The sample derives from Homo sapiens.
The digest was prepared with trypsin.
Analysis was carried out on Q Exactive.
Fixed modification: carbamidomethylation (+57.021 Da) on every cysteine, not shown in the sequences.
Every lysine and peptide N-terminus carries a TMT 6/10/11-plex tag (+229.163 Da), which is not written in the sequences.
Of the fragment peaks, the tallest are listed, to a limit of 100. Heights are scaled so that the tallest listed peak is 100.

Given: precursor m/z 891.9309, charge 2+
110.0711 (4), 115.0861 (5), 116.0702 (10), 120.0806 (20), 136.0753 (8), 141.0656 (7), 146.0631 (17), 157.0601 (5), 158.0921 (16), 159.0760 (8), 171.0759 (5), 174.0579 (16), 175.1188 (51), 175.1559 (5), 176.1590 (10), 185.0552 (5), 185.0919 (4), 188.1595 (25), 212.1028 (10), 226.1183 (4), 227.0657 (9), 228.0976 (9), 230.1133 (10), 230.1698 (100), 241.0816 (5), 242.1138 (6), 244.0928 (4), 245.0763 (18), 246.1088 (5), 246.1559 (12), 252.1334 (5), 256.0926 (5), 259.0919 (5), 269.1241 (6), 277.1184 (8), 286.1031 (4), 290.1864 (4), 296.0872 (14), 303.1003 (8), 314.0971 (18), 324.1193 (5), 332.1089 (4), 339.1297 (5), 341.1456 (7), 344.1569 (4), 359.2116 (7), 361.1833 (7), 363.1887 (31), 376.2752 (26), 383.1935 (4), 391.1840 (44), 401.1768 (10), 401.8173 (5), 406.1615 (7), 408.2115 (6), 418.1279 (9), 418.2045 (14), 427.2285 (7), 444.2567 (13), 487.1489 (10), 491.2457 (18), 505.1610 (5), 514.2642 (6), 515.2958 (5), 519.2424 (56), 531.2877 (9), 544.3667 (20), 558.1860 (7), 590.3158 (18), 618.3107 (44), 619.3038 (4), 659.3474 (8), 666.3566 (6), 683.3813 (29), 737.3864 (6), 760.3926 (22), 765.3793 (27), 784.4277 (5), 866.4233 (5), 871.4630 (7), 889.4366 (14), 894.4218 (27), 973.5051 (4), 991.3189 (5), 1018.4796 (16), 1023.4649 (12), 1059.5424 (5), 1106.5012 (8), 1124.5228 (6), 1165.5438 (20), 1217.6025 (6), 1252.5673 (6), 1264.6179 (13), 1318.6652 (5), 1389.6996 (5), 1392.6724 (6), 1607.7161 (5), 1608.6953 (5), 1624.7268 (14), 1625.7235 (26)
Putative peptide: CQ(+0.98)VFEETQIGGER
Certainty: high
Elemental formula: C72[13C]4H120N19[15N]O27S; Monoisotopic mass: 1781.8457 Da; Error: +0.9 ppm; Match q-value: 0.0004; Source protein: T-complex protein 1 subunit eta (CCT7, Q99832); Taxon: Homo sapiens; Observed mass: 1781.847 Da
Peak assignments: {"y1": 175.1188, "y3": 361.1833, "y4": 418.2045, "y5": 531.2877, "y6": 659.3474, "y7": 760.3926, "y8": 889.4366, "y9": 1018.4796, "y10": 1165.5438, "y11": 1264.6179, "b2": 519.2424, "b3": 618.3107, "b4": 765.3793, "b5": 894.4218, "b6": 1023.4649, "b8": 1252.5673, "y1-NH3": 158.0921, "y3-NH3": 344.1569, "y4-NH3": 401.1768, "y5-NH3": 514.2642, "b7-H2O": 1106.5012, "a2": 491.2457, "a3": 590.3158, "a4": 737.3864, "a5": 866.4233, "internal-GGE": 244.0928, "internal-FEE": 406.1615, "imm F": 120.0806, "whole tag": 230.1698}